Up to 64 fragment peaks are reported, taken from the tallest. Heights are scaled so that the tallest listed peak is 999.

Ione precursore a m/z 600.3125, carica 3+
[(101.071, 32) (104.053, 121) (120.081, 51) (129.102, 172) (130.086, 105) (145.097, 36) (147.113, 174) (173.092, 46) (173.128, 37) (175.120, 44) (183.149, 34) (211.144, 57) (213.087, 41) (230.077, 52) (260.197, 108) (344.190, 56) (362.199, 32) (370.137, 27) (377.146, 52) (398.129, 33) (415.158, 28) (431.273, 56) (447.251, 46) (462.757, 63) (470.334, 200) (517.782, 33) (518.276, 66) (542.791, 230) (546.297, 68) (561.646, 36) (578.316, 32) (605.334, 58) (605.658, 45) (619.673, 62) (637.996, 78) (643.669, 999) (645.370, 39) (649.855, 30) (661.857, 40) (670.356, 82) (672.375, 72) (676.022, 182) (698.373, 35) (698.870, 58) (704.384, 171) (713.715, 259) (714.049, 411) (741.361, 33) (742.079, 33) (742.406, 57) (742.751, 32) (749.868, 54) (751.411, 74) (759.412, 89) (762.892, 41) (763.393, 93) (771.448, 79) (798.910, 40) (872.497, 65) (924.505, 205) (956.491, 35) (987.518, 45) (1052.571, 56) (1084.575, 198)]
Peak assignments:
* 924.505 = y8
* 518.276 = y9-NH3++
* 462.757 = y8++
* 1052.571 = y9
* 120.081 = Imm-F
* 173.092 = b2
* 175.120 = y1
* 145.097 = a2
* 517.782 = y9-H2O++
* 101.071 = Imm-Q
* 649.855 = y11++
First choice: ATVNDFVQPGHTFPLR (highly likely, 90%)
Modified residues: none | Molecular formula: C82H123N23O23 | Mass error: -0.3 ppm | Explained intensity: 11% | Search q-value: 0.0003 | Protein match: Riboflavin biosynthesis protein RibBA (ribBA, B2UNE8) | Position in protein: 120-135 | Organism: Akkermansia muciniphila | Residues whose order the peaks leave open: A1-T2, V3-D5, F6-V7, P9-L15
Likely co-fragmented peptide: MKIALDVMGGDNAPDINVDGAKR/4 at m/z 600.81, with y4 431.273, y5 546.297, y6 645.370, b6 672.375, y7 759.412, b7 771.448, y8 872.497, y9 987.518, y10 1084.575

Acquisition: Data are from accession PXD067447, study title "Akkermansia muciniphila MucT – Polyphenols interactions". The sample originates from Akkermansia muciniphila ATCC BAA-835. Recorded for this sample: strain: MucT (ATCC BAA-835); material: cells; medium: basal medium; treatment: vehicle control; time: 12 h. The protease here was trypsin. Fragmentation was carried out by HCD, with Orbitrap Exploris 480 as the instrument.